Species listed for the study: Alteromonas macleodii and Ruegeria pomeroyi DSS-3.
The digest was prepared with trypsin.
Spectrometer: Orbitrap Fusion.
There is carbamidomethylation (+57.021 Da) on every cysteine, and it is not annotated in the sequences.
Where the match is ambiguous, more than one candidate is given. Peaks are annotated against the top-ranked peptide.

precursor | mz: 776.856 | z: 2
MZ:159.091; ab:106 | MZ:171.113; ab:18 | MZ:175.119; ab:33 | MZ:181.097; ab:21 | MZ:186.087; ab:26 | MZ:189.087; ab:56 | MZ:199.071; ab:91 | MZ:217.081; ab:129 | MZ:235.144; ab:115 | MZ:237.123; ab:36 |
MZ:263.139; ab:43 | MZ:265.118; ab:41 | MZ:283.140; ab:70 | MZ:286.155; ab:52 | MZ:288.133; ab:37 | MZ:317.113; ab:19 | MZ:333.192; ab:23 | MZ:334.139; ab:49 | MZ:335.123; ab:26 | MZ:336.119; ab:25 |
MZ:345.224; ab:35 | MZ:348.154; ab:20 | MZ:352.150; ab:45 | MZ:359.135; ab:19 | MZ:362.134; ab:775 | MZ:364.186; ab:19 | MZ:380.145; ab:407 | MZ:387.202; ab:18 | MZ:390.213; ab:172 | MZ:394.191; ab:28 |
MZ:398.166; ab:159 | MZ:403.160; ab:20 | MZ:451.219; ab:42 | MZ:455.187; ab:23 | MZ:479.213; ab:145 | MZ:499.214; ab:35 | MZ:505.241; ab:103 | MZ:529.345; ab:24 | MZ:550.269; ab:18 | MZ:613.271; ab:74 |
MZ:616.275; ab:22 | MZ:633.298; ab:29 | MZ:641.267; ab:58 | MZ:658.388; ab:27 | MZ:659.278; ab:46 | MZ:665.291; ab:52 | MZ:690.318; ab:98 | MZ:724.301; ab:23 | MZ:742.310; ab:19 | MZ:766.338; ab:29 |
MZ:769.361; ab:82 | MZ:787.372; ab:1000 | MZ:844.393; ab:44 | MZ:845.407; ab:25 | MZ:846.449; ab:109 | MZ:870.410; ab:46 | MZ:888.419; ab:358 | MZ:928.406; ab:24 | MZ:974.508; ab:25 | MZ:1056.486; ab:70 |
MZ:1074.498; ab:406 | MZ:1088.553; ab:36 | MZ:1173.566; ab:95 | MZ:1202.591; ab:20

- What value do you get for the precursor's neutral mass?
  That works out to 1551.697 Da: (m/z − 1.00728) × 2.

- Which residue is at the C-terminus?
  K = lysine.

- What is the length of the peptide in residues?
  13 residues long.

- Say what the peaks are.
  787.372 = y7, 362.134 = b3-H2O, 380.145 = b3, 1074.498 = y9, 888.419 = y8, 390.213 = y3, 398.166 = int PGQD, 479.213 = b4, 217.081 = b2, 235.144 = int YV-CO, 159.091 = W immonium, 505.241 = y4, 690.318 = y6, 1173.566 = y10, 199.071 = b2-H2O, 769.361 = y7-H2O, 283.140 = int PGQ, 1056.486 = y9-H2O, 641.267 = int PGQDGW, 189.087 = a2, 286.155 = int VW, 665.291 = b5, 870.410 = y8-H2O, 352.150 = a3, 263.139 = int YV, 451.219 = a4, 265.118 = int TY, 288.133 = int WT, 237.123 = int TY-CO, 633.298 = y5, 766.338 = b6, 394.191 = y7++, 186.087 = int GQ, 333.192 = y2, 455.187 = int PGQDG, 616.275 = y5-NH3, 364.186 = int TYV, 359.135 = int DGW, 550.269 = int TYVW, 387.202 = int VWT

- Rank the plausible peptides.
  DTYVWTPGQDGWK, near certain